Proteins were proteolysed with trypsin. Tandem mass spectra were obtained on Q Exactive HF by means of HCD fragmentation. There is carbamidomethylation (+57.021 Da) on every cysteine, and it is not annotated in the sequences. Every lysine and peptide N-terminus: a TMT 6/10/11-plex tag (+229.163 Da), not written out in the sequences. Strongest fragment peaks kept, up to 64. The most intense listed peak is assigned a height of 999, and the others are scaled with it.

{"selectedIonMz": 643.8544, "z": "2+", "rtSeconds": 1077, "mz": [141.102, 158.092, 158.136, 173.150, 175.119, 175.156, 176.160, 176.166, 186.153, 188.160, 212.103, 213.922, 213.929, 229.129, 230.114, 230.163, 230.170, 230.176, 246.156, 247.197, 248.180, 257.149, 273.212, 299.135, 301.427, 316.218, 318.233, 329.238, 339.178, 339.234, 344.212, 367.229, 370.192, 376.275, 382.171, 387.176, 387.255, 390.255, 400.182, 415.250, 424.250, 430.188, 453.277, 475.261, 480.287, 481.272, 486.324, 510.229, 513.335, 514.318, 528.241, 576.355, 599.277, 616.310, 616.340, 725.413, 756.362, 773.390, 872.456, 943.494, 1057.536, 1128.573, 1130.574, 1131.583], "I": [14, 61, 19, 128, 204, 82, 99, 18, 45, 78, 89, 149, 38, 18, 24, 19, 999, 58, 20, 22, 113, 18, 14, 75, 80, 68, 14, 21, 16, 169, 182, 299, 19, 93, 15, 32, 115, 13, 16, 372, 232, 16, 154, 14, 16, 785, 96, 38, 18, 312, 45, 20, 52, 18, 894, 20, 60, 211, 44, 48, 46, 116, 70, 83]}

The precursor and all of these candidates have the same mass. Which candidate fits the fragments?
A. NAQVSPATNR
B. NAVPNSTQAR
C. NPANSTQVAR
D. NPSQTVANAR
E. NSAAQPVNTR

B = NAVPNSTQAR. Ion matches (b and y): 5 for A, 10 for B, 4 for C, 4 for D and 3 for E.

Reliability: very high
Peaks accounted for: 158.092 is y1-NH3, 175.119 is y1, 229.129 is y2-NH3, 230.170 is intact tag, 246.156 is y2, 299.135 is int(PNS), 316.218 is a1, 344.212 is b1, 387.255 is a2, 400.182 is int(PNST), 415.250 is b2, 475.261 is y4, 486.324 is a3, 514.318 is b3, 528.241 is int(PNSTQ), 599.277 is int(PNSTQA), 725.413 is b5, 756.362 is y7-NH3, 773.390 is y7, 872.456 is y8, 943.494 is y9